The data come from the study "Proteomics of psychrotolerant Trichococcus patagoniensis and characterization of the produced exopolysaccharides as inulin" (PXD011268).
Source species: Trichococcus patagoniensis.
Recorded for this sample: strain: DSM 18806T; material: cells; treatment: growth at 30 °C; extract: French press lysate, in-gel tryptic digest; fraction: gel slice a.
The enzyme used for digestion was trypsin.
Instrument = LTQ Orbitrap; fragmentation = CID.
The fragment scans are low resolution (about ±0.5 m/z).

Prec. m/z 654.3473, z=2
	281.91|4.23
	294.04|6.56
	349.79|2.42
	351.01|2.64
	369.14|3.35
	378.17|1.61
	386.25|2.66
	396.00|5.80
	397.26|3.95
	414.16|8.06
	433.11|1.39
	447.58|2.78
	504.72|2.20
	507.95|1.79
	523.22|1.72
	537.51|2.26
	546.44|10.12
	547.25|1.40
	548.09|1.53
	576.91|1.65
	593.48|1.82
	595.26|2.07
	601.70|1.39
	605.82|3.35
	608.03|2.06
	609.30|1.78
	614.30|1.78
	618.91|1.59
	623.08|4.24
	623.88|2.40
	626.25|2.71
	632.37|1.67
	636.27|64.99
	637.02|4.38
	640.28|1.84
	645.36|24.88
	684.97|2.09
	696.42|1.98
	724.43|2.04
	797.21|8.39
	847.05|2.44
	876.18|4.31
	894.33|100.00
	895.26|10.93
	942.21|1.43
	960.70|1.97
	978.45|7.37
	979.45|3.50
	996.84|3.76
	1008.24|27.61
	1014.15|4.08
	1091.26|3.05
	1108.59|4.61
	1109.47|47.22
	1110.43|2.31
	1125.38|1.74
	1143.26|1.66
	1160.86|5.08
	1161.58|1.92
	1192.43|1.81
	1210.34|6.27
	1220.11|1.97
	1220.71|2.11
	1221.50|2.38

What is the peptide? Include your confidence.
#1 PTTNPTSTTIFK [0.99]

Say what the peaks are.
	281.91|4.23 b(3)-H2O
	294.04|6.56 y(2)
	349.79|2.42 ?
	351.01|2.64 ?
	369.14|3.35 ?
	378.17|1.61 ?
	386.25|2.66 ?
	396.00|5.80 b(4)-H2O
	397.26|3.95 ?
	414.16|8.06 b(4)
	433.11|1.39 ?
	447.58|2.78 y(8)++
	504.72|2.20 y(9)++
	507.95|1.79 ?
	523.22|1.72 ?
	537.51|2.26 ?
	546.44|10.12 y(10)-H2O++
	547.25|1.40 ?
	548.09|1.53 ?
	576.91|1.65 ?
	593.48|1.82 ?
	595.26|2.07 ?
	601.70|1.39 ?
	605.82|3.35 y(11)++
	608.03|2.06 ?
	609.30|1.78 ?
	614.30|1.78 ?
	618.91|1.59 ?
	623.08|4.24 ?
	623.88|2.40 ?
	626.25|2.71 ?
	632.37|1.67 ?
	636.27|64.99 ?
	637.02|4.38 ?
	640.28|1.84 ?
	645.36|24.88 p-H2O++
	684.97|2.09 ?
	696.42|1.98 ?
	724.43|2.04 ?
	797.21|8.39 y(7)
	847.05|2.44 ?
	876.18|4.31 y(8)-H2O
	894.33|100.00 y(8)
	895.26|10.93 y(8) M+1
	942.21|1.43 ?
	960.70|1.97 ?
	978.45|7.37 ?
	979.45|3.50 ?
	996.84|3.76 ?
	1008.24|27.61 y(9)
	1014.15|4.08 b(10)
	1091.26|3.05 y(10)-H2O
	1108.59|4.61 ?
	1109.47|47.22 y(10)
	1110.43|2.31 y(10) M+1
	1125.38|1.74 ?
	1143.26|1.66 ?
	1160.86|5.08 ?
	1161.58|1.92 ?
	1192.43|1.81 ?
	1210.34|6.27 y(11)
	1220.11|1.97 ?
	1220.71|2.11 ?
	1221.50|2.38 ?

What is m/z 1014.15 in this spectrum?
m/z 1014.15, ion b(10), the first 10 residues (PTTNPTSTTI), charge 1+.

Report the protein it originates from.
Aldehyde-alcohol dehydrogenase (C8U37_1337, A0A2T5I843), residues 124 to 135.